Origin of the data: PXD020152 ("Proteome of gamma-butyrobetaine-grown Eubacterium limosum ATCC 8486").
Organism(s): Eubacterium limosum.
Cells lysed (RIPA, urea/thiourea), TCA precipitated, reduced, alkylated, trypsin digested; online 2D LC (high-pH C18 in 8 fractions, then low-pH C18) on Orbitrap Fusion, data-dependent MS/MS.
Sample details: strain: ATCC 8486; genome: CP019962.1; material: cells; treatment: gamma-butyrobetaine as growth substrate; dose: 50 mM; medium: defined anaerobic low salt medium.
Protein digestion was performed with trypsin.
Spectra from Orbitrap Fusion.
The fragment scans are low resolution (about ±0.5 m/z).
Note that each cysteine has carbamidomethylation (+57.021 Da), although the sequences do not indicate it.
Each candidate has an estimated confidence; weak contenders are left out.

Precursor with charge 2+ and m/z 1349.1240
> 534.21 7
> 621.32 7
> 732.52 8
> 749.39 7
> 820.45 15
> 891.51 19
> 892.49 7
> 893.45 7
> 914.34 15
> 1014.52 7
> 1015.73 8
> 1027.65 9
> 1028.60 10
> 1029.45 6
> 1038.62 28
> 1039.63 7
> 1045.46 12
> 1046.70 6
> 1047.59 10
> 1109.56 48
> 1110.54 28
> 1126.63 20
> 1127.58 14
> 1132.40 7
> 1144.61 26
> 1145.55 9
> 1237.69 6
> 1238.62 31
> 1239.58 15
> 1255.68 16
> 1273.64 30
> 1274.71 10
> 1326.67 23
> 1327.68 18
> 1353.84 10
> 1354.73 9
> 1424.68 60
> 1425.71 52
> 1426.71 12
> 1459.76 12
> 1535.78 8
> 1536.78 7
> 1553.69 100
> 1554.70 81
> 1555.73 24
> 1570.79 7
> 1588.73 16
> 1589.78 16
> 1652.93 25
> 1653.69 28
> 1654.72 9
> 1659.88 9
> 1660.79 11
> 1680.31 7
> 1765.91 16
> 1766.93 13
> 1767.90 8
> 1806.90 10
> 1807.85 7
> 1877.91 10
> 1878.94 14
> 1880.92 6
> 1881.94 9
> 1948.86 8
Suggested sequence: AGLTIDDMDLVEAN(+0.98)EAFAAQSCAVGK - very strong
Mods: deamidation on N14
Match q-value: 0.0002
Taxon: Eubacterium limosum
Neutral mass: 2696.233 Da
Identified fragments: 534.21 (y5+) | 621.32 (y6+) | 749.39 (y7+) | 820.45 (y8+) | 891.51 (y9+) | 892.49 (y9+ isotope) | 914.34 (b9-H2O+) | 1027.65 (b10-H2O+) | 1038.62 (y10+) | 1039.63 (y10+ isotope) | 1045.46 (b10+) | 1109.56 (y11+) | 1110.54 (y11+ isotope) | 1126.63 (b11-H2O+) | 1127.58 (b11-H2O+ isotope) | 1144.61 (b11+) | 1145.55 (b11+ isotope) | 1238.62 (y12+) | 1239.58 (y12+ isotope) | 1255.68 (b12-H2O+) | 1273.64 (b12+) | 1274.71 (b12+ isotope) | 1326.67 (b13-H2O+) | 1327.68 (b13-H2O+ isotope) | 1353.84 (y13+) | 1354.73 (y13+ isotope) | 1424.68 (y14+) | 1425.71 (y14+ isotope) | 1459.76 (b14+) | 1535.78 (y15-H2O+) | 1553.69 (y15+) | 1554.70 (y15+ isotope) | 1570.79 (b15-H2O+) | 1588.73 (b15+) | 1589.78 (b15+ isotope) | 1652.93 (y16+) | 1659.88 (b16+) | 1660.79 (b16+ isotope) | 1765.91 (y17+) | 1766.93 (y17+ isotope) | 1806.90 (b17+) | 1807.85 (b17+ isotope) | 1877.91 (b18+) | 1878.94 (b18+ isotope) | 1880.92 (y18+) | 1881.94 (y18+ isotope) | 1948.86 (b19+)